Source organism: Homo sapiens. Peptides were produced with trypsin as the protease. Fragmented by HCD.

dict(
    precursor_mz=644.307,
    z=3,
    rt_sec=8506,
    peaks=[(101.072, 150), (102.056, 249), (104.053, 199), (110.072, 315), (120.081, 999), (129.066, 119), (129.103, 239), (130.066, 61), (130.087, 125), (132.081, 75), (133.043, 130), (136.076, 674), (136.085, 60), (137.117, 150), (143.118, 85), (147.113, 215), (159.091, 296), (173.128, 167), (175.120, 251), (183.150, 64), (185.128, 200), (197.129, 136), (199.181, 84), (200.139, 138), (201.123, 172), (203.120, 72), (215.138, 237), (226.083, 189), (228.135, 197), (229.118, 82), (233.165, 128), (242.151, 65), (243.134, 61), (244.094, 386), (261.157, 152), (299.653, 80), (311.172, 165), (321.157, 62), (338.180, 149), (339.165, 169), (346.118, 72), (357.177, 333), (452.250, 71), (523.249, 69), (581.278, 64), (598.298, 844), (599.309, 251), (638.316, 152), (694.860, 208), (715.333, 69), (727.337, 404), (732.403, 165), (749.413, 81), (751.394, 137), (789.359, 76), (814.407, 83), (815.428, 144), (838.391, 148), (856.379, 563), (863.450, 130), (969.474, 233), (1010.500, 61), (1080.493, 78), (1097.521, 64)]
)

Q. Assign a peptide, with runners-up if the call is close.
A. ENILFGC[Carbamidomethyl]QLEEPYYR, confident

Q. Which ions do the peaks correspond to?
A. 175.120 y1, 338.180 y2, 598.298 y4, 299.653 y4(2+), 727.337 y5, 856.379 y6, 969.474 y7, 1097.521 y8, 244.094 b2, 357.177 b3, 321.157 y2-NH3, 581.278 y4-NH3, 1080.493 y8-NH3, 226.083 b2-H2O, 339.165 b3-H2O, 452.250 b4-H2O, 599.309 b5-H2O, 102.056 a1, 200.139 internal-NI-CO, 215.138 internal-LE-CO, 228.135 internal-NI, 242.151 internal-QL, 243.134 internal-LE, 346.118 internal-GC[Carbamidomethyl]Q, 101.072 immonium Q, 120.081 immonium F, 133.043 immonium C(cam), 136.076 immonium Y

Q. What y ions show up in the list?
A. y1, y2, y4, y5, y6, y7 and y8.